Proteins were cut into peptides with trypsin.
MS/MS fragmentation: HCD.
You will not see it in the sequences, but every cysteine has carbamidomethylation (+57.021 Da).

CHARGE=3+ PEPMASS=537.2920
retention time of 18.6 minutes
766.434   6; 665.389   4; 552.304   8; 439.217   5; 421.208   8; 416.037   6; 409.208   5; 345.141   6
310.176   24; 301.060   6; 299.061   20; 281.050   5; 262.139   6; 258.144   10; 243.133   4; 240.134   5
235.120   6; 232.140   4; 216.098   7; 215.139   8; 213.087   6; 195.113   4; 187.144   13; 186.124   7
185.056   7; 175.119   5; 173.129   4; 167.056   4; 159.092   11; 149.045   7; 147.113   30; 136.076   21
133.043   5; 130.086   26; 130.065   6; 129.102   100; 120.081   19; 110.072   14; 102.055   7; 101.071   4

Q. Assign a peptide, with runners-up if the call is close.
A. KTNEWGKTIIEYK
Assignment confidence: 99%

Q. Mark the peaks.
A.
m/z 102.055: imm E
m/z 129.102: y_1-H2O
m/z 130.086: y_1-NH3
m/z 136.076: imm Y
m/z 147.113: y_1
m/z 159.092: imm W
m/z 310.176: y_2
m/z 345.141: int TNE
m/z 421.208: y_3-H2O
m/z 439.217: y_3
m/z 552.304: y_4
m/z 665.389: y_5
m/z 766.434: y_6